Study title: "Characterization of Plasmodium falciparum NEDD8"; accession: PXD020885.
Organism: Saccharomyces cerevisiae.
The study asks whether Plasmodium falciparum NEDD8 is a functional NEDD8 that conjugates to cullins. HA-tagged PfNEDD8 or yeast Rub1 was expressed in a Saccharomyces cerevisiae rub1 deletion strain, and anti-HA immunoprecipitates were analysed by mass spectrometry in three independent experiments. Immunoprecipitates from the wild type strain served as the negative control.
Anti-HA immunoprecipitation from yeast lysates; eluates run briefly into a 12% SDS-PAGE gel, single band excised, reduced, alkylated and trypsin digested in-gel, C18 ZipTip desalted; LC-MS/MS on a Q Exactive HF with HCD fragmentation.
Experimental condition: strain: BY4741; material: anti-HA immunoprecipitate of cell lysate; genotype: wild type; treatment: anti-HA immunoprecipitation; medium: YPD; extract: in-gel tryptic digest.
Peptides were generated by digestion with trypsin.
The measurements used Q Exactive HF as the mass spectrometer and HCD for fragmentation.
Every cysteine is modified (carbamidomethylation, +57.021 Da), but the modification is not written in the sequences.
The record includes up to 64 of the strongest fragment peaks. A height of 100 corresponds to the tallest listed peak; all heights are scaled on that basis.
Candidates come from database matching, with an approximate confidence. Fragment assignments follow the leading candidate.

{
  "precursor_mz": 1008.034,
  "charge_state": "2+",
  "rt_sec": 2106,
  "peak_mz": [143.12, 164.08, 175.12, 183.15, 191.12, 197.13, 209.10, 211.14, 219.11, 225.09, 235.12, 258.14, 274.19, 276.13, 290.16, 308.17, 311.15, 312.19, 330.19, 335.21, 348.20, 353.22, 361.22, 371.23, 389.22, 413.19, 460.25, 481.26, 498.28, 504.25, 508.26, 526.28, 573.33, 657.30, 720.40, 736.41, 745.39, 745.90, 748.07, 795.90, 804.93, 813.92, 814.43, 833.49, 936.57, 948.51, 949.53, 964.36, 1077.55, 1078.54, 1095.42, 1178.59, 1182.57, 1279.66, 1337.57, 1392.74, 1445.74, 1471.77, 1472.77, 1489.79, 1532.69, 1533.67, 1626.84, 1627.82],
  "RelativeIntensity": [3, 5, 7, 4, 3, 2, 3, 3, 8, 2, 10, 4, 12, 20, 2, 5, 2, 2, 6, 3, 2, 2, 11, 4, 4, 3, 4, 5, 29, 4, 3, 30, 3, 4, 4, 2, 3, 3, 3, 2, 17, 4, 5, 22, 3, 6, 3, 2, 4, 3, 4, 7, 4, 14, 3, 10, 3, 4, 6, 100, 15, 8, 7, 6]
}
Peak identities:
- y1 +R, 175.12
- y2 +V, 274.19
- y4 +GE, 460.25
- y5 +L, 573.33
- y6 +F, 720.40
- y7 +I, 833.49
- y8 +D, 948.51
- y9 +E, 1077.55
- y10 +T, 1178.59
- y11 +T, 1279.66
- y12 +L, 1392.74
- y13 +P, 1489.79
- y13++, 745.39
- y14 +H, 1626.84
- y14++, 813.92
- b2 +AF, 219.11
- b3 +G, 276.13
- b4 +I, 389.22
- b5 +H, 526.28
- b7 +PL, 736.41
- b11, 1182.57
- y13-H2O, 1471.77
- y13-NH3, 1472.77
- y14-H2O++, 804.93
- b5-H2O, 508.26
- a2, 191.12
- a4, 361.22
- a5, 498.28
- int(PL-CO), 183.15
- int(PL), 211.14
- int(HP), 235.12
- int(GIH), 308.17
- int(PLT), 312.19
- int(IHP), 348.20
- int(PLTTED), 657.30
- y13++ isotope, 745.90
- y14++ isotope, 814.43
Rank 1: AFGIHPLTTEDIFLGEVR
Match probability: 0.99
Mods: none | Chemical formula: C93H143N23O27 | Intensity explained: 79% | Source protein: Manganese resistance protein MNR2 (MNR2, P35724) | Residues: 517-534 | Protein's organism: Saccharomyces cerevisiae | Measured neutral mass: 2014.053 Da | Order not fixed by the main ion series: A1-F2, G15-E16